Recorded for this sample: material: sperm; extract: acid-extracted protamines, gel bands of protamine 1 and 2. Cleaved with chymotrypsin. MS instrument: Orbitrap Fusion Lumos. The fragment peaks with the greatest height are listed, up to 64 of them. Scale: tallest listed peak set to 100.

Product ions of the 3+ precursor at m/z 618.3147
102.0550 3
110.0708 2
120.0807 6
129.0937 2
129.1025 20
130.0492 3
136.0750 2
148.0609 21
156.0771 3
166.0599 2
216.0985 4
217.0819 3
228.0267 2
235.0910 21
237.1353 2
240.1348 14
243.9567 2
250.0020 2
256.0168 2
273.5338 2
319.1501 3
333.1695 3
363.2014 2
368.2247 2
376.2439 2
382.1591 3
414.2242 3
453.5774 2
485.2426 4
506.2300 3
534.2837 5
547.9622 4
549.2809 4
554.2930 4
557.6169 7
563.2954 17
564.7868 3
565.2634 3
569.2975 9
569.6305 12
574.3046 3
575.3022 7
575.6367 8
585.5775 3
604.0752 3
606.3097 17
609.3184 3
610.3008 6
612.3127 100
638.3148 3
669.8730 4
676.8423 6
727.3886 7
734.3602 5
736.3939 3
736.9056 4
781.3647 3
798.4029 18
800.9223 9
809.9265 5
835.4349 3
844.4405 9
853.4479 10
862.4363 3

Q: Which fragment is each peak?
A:
ion	m/z
p-H2O^3+	612.3127
y1	148.0609
y2	235.0910
y13^2+	798.4029
b2-H2O	240.1348
b14^2+	853.4479
b13-H2O^2+	800.9223
b14-H2O^2+	844.4405
y14^3+ iso1	575.6367
y14^3+	575.3022
b12-H2O^2+	727.3886
immonium F	120.0807
y11^2+	676.8423
b13^2+	809.9265
y12^2+	734.3602
b8-H2O^2+	485.2426
b11-H2O^2+	669.8730
b9-H2O^2+	549.2809
a1	102.0550
y2-H2O	217.0819
b12^2+	736.3939
y14^2+	862.4363
y3	382.1591
y1-H2O	130.0492
b6-H2O^2+	363.2014
b3-H2O	368.2247

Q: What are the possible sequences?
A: EKKDKNEDKKIDFSE (confidence 99%)